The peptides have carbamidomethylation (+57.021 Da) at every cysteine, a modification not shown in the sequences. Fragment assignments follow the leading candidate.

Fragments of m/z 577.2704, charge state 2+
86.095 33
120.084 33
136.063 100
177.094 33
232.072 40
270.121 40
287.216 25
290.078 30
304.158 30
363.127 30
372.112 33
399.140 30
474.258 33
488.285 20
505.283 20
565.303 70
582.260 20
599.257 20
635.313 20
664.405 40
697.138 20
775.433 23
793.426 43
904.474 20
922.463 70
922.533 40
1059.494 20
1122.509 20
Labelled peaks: 565.303 [y(5)+]; 793.426 [y(7)+]; 922.463 [y(8)+]; 232.072 [b(2)+]; 120.084 [immonium F]
Hits:
  ACEEVGFVSR: 90%
Modifications: only the fixed ones
Elemental formula: C48H76N14O17S
Monoisotopic mass: 1152.5234 Da
Precursor mass error: +2.5 ppm
Explained intensity: 27%
Backbone bonds with an ion: 3 of 9
Protein: Bifunctional protein FolD (folD, A6T5R4)
Residues: 57-66
Neutral mass: 1152.526 Da
Order taken from the database: A1-C2, E4-V5, G6-R10

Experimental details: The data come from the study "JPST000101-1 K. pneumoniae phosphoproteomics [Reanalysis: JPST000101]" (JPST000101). The sample originates from Klebsiella pneumoniae. Recorded for this sample: extract: phosphopeptide enrichment. The peptides come from proteins digested with trypsin. Acquisition was done on TripleTOF 5600.